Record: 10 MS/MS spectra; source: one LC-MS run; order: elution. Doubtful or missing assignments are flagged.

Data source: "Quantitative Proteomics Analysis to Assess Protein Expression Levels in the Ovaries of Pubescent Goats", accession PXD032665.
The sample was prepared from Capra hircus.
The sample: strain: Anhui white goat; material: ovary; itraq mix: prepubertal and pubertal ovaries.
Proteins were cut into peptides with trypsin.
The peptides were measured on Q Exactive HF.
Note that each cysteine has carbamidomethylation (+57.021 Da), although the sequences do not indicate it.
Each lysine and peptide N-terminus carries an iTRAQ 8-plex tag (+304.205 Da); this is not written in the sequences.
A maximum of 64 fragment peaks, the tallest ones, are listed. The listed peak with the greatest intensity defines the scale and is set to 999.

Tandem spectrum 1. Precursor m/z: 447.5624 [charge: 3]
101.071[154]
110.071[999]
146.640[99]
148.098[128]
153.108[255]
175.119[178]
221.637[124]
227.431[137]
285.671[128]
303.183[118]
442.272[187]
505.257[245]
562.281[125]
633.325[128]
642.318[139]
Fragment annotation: y1 +R at 175.119; y4 +MQA at 505.257; y5 +H at 642.318; b1 +H at 442.272; b1(2+) at 221.637; b2(2+) +Q at 285.671; Imm-Q at 101.071; Imm-H at 110.071
Match: HQEHMQAR, highly likely, 85%

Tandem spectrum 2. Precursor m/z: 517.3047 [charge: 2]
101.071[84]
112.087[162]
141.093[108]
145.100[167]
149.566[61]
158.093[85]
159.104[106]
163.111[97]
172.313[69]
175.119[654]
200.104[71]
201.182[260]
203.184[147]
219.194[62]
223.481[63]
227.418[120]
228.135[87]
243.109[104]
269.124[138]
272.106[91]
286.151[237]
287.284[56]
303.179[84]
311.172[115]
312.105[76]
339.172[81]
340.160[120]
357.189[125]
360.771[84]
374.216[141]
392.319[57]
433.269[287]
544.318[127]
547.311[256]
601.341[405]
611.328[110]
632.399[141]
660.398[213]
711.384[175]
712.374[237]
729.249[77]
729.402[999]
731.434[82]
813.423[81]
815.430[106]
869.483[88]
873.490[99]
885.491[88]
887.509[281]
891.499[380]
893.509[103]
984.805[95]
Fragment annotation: y1 +R at 175.119; y2 +Q at 303.179; y3 +A at 374.216; y5 +GL at 544.318; y6 +G at 601.341; b1 +Q at 433.269; b3 +GG at 547.311; b4 +L at 660.398; b5 +A at 731.434; y1-NH3 at 158.093; y2-NH3 at 286.151; y3-NH3 at 357.189; a4 at 632.399; int(GGL) at 228.135; Imm-Q at 101.071; Imm-R-NH3 at 112.087
Match: QGGLAQR, highly likely, 85%

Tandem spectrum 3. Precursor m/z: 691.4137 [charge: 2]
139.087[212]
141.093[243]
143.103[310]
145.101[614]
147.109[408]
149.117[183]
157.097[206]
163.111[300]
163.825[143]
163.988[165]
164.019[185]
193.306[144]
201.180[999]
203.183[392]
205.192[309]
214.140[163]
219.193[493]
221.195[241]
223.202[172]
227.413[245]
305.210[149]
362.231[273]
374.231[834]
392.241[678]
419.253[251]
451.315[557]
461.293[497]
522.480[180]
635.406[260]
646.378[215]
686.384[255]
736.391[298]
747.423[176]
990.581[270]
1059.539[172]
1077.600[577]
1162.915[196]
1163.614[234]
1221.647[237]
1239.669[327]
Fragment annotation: -
Match: none found

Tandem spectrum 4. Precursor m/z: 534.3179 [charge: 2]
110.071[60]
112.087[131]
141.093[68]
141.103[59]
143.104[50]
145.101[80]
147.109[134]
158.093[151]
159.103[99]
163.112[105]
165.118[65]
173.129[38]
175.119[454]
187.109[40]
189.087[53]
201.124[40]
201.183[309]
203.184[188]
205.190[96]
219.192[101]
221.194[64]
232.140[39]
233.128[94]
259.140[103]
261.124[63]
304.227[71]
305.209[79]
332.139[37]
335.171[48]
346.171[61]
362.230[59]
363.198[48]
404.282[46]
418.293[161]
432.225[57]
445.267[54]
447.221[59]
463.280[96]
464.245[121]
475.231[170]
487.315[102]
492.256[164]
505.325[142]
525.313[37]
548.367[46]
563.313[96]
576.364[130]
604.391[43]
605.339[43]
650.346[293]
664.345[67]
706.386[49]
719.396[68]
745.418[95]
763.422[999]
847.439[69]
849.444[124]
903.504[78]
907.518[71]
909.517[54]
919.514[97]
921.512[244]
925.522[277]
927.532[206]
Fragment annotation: y1 +R at 175.119; y3 +ST at 363.198; y4 +T at 464.245; y5 +V at 563.313; y6 +S at 650.346; b1 +L at 418.293; b2 +S at 505.325; b3 +V at 604.391; y1-NH3 at 158.093; y2-NH3 at 259.140; y3-NH3 at 346.171; y4-NH3 at 447.221; b2-H2O at 487.315; prec-H2O(2+) at 525.313; Imm-R-NH3 at 112.087
Match: LSVTSTR, more likely than not, 80%

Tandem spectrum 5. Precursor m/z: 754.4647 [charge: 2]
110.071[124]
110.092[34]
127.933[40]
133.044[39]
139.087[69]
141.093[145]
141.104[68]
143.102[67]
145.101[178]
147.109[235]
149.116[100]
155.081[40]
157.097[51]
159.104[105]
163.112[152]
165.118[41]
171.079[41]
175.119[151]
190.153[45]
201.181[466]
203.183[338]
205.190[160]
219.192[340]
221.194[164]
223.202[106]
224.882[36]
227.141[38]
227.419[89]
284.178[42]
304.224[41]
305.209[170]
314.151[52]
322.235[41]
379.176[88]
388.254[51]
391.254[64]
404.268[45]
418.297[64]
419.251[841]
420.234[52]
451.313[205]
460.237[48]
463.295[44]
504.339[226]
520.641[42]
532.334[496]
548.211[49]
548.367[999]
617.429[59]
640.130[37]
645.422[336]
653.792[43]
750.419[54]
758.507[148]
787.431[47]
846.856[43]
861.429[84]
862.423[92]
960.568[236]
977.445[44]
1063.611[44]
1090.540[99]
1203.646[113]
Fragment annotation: y1 +K at 451.313; y2 +P at 548.367; y4 +SD at 750.419; b1 +N at 419.251; b2 +I at 532.334; b3 +I at 645.422; b4 +L at 758.507; b6 +SD at 960.568; a1 at 391.254; a2 at 504.339; a3 at 617.429; whole tag at 305.209
Match: NIILSDPK, more likely than not, 75%

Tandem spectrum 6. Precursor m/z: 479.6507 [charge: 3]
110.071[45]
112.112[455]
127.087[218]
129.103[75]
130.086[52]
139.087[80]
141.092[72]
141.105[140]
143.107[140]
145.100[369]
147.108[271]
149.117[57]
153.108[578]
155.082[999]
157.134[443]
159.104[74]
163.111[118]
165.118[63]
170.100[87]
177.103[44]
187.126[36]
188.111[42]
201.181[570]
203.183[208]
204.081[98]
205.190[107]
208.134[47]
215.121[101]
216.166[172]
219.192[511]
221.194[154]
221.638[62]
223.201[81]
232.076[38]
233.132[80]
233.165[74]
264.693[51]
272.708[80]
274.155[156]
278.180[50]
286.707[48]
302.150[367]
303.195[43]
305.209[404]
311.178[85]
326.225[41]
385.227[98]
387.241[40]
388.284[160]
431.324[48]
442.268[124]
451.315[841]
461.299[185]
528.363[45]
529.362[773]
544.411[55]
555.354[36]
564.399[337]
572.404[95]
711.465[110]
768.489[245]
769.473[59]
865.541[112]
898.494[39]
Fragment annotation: -
Match: no confident match

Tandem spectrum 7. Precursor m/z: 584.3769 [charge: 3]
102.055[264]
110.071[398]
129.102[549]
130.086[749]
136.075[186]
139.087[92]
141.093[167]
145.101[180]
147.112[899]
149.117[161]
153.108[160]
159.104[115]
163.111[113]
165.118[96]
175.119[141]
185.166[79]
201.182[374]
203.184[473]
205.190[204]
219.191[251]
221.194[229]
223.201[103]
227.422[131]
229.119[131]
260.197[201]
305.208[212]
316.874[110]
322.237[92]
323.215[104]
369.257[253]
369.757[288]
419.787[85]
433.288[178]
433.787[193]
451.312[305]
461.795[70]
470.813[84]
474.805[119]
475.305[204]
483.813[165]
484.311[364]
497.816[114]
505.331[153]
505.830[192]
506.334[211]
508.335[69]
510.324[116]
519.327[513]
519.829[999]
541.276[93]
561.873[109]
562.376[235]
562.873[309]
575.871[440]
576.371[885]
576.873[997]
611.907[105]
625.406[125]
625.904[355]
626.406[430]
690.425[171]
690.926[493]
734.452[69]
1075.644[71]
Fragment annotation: -
Match: not identified

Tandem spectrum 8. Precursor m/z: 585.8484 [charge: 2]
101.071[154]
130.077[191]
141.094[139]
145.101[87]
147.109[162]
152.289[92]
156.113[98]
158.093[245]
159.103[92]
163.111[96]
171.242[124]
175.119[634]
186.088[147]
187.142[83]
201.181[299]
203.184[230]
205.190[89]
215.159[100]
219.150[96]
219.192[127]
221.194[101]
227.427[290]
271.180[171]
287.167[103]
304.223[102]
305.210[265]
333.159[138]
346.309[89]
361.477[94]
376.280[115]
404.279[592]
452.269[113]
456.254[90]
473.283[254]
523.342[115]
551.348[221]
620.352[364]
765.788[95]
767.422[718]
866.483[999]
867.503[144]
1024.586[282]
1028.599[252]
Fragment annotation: y1 +R at 175.119; y4 +GQL at 473.283; y5 +F at 620.352; y6 +F at 767.422; b1 +V at 404.279; b2 +F at 551.348; y1-NH3 at 158.093; y2-NH3 at 271.180; y4-NH3 at 456.254; int(GQ) at 186.088; Imm-Q at 101.071; whole tag at 305.210
Match: VFFGQLR, about even, 45%

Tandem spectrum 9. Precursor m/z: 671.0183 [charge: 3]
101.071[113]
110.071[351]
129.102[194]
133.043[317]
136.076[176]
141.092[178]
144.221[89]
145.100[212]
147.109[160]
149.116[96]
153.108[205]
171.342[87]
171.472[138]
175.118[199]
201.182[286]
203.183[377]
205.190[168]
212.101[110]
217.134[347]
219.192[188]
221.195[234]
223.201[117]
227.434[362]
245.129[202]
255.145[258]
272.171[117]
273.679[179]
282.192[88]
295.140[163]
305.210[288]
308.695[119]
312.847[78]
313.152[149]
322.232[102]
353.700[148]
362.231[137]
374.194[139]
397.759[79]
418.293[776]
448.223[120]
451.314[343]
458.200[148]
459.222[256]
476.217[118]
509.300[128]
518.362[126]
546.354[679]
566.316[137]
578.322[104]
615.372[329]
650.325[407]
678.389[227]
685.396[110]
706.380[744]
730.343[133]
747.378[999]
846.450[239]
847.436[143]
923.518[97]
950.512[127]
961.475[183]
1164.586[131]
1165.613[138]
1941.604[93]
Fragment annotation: -
Match: no confident match
Part of the spectrum fits: LQCPFVDVPGGTYPR [z=3] - y1 at 175.118; y2 at 272.171; b2 at 546.354; y6 at 650.325; y7 at 747.378; y8 at 846.450; b5 at 950.512; y9 at 961.475

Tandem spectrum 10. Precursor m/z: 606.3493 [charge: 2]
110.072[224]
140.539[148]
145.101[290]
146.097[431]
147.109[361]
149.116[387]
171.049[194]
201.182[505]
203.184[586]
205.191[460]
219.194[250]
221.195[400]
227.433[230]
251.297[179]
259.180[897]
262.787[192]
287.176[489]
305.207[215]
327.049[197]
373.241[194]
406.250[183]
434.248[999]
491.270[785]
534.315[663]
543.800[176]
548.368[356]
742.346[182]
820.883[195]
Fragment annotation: -
Match: no confident match